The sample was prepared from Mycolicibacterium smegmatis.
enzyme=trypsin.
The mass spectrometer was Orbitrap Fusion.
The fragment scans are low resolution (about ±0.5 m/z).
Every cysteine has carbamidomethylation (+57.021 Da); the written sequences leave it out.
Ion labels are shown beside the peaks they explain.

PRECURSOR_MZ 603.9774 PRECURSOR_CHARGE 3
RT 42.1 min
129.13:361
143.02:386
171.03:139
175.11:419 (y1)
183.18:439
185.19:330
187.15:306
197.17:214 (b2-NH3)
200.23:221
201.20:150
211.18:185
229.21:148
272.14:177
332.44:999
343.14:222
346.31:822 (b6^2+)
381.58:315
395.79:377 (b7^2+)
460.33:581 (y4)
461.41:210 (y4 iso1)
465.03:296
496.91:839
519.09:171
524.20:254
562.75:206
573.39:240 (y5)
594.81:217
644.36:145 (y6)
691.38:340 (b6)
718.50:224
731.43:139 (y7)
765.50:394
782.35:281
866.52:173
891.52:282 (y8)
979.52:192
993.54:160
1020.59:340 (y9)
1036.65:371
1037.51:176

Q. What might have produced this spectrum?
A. GRPGWHVECSAIALTR
Estimated probability: 0.99
Next best: none

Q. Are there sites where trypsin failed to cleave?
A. Zero missed sites.